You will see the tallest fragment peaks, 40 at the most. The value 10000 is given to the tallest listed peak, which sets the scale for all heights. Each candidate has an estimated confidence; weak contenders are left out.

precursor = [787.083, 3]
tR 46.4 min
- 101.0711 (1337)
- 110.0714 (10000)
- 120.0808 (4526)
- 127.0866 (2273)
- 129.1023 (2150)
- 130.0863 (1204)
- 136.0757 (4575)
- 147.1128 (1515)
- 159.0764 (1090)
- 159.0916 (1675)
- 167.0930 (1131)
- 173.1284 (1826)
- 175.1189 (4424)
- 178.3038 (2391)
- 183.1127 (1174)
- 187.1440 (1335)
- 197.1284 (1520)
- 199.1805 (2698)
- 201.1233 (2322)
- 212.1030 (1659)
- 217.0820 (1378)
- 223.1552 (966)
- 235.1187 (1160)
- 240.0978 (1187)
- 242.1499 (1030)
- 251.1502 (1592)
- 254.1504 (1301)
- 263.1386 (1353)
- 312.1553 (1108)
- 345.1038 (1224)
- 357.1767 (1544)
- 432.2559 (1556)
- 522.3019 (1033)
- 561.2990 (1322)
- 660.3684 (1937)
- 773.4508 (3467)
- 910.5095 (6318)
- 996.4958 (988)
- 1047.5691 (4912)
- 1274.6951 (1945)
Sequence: ASLSEQLQDINIHHLVEASVR (prob. 0.90)
Mods: none
Molecular formula: C101H167N31O34
Theoretical neutral mass: 2358.2292 Da
Explained intensity: 58%
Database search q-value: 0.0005
Residues the ladder does not order: A1-S2, L3-I10, N11-I12, A18-V20
Fragment ions: Imm-H at 110.0714; y8+ at 910.5095; y9+ at 1047.5691; y1+ at 175.1189; y7+ at 773.4508; int SL at 201.1233; y11+ at 1274.6951; y6+ at 660.3684; int SL-CO at 173.1284; int IH at 251.1502; y4+ at 432.2559; int LQD at 357.1767; int SE at 217.0820; Imm-Q at 101.0711; y5+ at 561.2990; b3-H2O+ at 254.1504; int SL-H2O at 183.1127; b2+ at 159.0764; int QL at 242.1499; int IH-CO at 223.1552

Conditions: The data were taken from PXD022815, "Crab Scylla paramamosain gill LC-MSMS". Sample species: Scylla paramamosain. Gill proteins extracted with 8 M urea and sonication, cleaned up, separated by SDS-PAGE in five fractions, in-gel trypsin digestion, fractions pooled; C18 nanoLC with 194 min gradient on Orbitrap Fusion Lumos, DDA HCD; MaxQuant LFQ. Cleavage enzyme: trypsin. The spectra come from Orbitrap Fusion Lumos, and fragmentation was by HCD.